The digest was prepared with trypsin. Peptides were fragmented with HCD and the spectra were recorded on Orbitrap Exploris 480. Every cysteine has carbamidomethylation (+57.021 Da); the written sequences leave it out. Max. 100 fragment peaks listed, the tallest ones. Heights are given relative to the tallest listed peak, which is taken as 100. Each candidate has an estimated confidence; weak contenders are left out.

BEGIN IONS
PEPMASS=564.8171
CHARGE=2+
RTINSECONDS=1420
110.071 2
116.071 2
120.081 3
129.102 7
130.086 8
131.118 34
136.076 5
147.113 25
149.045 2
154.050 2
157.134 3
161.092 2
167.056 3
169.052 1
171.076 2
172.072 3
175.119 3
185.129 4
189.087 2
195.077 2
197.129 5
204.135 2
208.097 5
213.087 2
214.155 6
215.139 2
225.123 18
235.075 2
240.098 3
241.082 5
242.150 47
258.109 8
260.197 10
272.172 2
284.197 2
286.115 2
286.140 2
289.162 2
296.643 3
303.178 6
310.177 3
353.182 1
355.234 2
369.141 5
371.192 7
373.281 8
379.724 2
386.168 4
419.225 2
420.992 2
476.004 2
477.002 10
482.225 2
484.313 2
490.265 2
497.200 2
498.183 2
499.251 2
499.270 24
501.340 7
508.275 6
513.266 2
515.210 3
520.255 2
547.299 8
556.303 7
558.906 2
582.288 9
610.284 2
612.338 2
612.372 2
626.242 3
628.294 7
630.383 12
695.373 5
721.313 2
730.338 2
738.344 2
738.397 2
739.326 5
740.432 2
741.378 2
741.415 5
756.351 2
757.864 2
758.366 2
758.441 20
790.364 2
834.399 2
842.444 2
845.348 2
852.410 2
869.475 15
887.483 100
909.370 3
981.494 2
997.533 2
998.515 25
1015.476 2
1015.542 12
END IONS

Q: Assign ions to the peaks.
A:
| m/z | ion |
|---|---|
| 147.113 | y1+ +K |
| 260.197 | y2+ +L |
| 373.281 | y3+ +L |
| 501.340 | y4+ +Q |
| 630.383 | y5+ +E |
| 758.441 | y6+ +Q |
| 379.724 | y6++ |
| 887.483 | y7+ +E |
| 1015.542 | y8+ +Q |
| 508.275 | y8++ |
| 242.150 | b2+ +LQ |
| 371.192 | b3+ +E |
| 499.251 | b4+ +Q |
| 628.294 | b5+ +E |
| 756.351 | b6+ +Q |
| 129.102 | y1-H2O+ |
| 130.086 | y1-NH3+ |
| 484.313 | y4-NH3+ |
| 612.372 | y5-H2O+ |
| 740.432 | y6-H2O+ |
| 741.415 | y6-NH3+ |
| 869.475 | y7-H2O+ |
| 997.533 | y8-H2O+ |
| 998.515 | y8-NH3+ |
| 499.270 | y8-H2O++ |
| 225.123 | b2-NH3+ |
| 353.182 | b3-H2O+ |
| 482.225 | b4-NH3+ |
| 610.284 | b5-H2O+ |
| 738.344 | b6-H2O+ |
| 739.326 | b6-NH3+ |
| 852.410 | b7-NH3+ |
| 214.155 | a2+ |
| 556.303 | precursor-NH3++ |
| 240.098 | internal-QE-H2O |
| 258.109 | internal-QE |
| 355.234 | internal-QLL |
| 386.168 | internal-QEQ |
| 515.210 | internal-QEQE |

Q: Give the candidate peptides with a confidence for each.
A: LQEQEQLLK
ID confidence: 99%
Probable second peptide in the scan: GNNFLYTNGK/2 at m/z 564.28, with b2+ 172.072, y2+ 204.135, b3+ 286.115, y4+ 419.225, y5+ 582.288, y6+ 695.373, y7+ 842.444